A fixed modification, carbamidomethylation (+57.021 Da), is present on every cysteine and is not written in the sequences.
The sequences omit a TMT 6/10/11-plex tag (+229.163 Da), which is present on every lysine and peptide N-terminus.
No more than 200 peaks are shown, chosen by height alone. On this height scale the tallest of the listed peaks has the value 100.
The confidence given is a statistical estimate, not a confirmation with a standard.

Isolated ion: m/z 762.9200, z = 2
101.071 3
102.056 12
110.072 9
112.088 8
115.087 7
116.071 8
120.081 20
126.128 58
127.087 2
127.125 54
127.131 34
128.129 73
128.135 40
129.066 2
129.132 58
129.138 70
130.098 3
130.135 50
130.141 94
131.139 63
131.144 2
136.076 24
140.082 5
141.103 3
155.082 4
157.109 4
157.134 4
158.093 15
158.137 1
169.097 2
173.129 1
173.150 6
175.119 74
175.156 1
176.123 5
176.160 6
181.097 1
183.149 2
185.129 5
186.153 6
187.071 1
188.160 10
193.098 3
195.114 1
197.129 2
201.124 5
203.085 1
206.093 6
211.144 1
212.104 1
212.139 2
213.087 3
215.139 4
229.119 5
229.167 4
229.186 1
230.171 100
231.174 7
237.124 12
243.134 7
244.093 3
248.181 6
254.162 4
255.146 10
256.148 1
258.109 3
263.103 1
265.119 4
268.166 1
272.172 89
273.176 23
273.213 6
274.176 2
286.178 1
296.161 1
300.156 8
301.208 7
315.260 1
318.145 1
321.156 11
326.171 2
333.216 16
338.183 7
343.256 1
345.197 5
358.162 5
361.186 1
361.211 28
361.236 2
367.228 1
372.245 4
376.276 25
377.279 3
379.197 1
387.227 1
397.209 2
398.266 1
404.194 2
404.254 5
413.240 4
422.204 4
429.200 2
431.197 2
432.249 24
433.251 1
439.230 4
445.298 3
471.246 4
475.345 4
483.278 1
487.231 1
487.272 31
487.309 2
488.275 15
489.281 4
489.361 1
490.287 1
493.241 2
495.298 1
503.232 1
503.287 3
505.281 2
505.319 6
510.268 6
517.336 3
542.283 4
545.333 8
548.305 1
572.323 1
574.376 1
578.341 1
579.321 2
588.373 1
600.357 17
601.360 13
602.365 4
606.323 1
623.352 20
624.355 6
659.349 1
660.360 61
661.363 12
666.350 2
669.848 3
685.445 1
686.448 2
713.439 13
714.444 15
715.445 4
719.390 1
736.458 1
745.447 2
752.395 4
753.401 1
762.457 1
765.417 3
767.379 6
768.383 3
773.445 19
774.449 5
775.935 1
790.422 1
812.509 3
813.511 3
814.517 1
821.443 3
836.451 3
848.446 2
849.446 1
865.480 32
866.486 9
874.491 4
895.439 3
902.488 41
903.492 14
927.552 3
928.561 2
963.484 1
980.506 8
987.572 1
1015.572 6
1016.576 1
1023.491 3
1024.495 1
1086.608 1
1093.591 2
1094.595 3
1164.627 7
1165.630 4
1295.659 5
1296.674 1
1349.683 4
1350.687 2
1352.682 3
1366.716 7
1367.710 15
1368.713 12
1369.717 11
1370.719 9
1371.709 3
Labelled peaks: y1 +R = 175.12 | y2 +Y = 338.18 | y3 +T = 439.23 | y4 +A = 510.27 | y5 +I = 623.35 | y6 +E = 752.40 | y7 +I = 865.48 | y8 +D = 980.51 | y9 +L = 1093.59 | y10 +A = 1164.63 | b1 +M = 361.21 | b2 +A = 432.25 | b3 +L = 545.33 | b4 +D = 660.36 | b5 +I = 773.45 | b6 +E = 902.49 | b7 +I = 1015.57 | b8 +A = 1086.61 | y1-H2O = 157.11 | y1-NH3 = 158.09 | y2-NH3 = 321.16 | y3-NH3 = 422.20 | y4-NH3 = 493.24 | y5-NH3 = 606.32 | y7-NH3 = 848.45 | y8-NH3 = 963.48 | a1 = 333.22 | a2 = 404.25 | a3 = 517.34 | a5 = 745.45 | a6 = 874.49 | a7 = 987.57 | int(AL-CO) = 157.13 | int(AL) = 185.13 | int(LD-CO) = 201.12 | int(IE-CO) = 215.14 | int(LD) = 229.12 | int(TY-CO) = 237.12 | int(IE) = 243.13 | int(TY) = 265.12 | int(IAT-H2O) = 268.17 | int(IAT) = 286.18 | int(ALD) = 300.16 | int(DIE) = 358.16 | int(ALDI) = 413.24 | int(LDIE) = 471.25 | Imm-E = 102.06 | Imm-R-NH3 = 112.09 | Imm-Y = 136.08 | cleaved tag = 230.17 | reporter ion = 126.13 | reporter ion = 127.13 | reporter ion = 127.13 | reporter ion = 128.13 | reporter ion = 128.14 | reporter ion = 129.13 | reporter ion = 129.14 | reporter ion = 130.14 | reporter ion = 130.14 | reporter ion = 131.14 | reporter ion = 131.14 | int(AL-CO)+i = 158.14 | y1+i = 176.12 | cleaved tag+i = 231.17 | b2+i = 433.25 | y5+i = 624.36 | b4+i = 661.36 | y6+i = 753.40 | b5+i = 774.45 | y7-NH3+i = 849.45 | y7+i = 866.49 | b6+i = 903.49 | b7+i = 1016.58 | y10+i = 1165.63
Likeliest peptide: MALDIEIATYR
Conf.: confident
Mods: only the fixed ones | Formula: C65[13C]4H114N15[15N]O20S | Monoisotopic mass: 1523.8221 Da | Precursor mass error: +2.2 ppm | Measured neutral mass: 1523.825 Da | Stretches of unproven order: none

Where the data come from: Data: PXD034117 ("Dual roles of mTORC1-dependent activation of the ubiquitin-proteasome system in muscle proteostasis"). Sample species: Mus musculus. Sample conditions: material: skeletal muscle. Peptides were generated by digestion with trypsin. Data were collected on Q Exactive HF.